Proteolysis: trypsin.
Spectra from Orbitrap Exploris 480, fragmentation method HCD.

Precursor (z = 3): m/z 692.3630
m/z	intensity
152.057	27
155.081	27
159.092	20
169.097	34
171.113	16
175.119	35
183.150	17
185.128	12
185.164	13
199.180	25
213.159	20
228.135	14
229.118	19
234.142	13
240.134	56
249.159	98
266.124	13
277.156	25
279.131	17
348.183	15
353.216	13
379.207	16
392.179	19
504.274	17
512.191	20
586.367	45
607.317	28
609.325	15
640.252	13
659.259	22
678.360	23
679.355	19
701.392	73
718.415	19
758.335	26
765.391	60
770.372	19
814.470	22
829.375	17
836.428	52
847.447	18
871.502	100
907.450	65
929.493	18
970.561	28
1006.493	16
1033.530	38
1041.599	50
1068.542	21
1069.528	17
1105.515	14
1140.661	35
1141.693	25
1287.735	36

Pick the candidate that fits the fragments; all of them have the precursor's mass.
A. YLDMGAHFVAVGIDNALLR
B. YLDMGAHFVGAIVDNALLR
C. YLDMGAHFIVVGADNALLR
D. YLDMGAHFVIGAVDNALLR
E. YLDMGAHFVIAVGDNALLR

YLDMGAHFVAVGIDNALLR, choice A. The matched b and y ions number 12 for A, 8 for B, 7 for C, 9 for D and 8 for E.

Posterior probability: 0.99
Peaks accounted for: [(175.119, "y1"), (228.135, "AVG internal"), (249.159, "a2"), (266.124, "GAH internal"), (277.156, "b2"), (392.179, "b3"), (586.367, "y5"), (701.392, "y6"), (814.470, "y7"), (829.375, "b16-NH3(2+)"), (871.502, "y8"), (970.561, "y9"), (1041.599, "y10"), (1105.515, "b10"), (1140.661, "y11"), (1287.735, "y12")]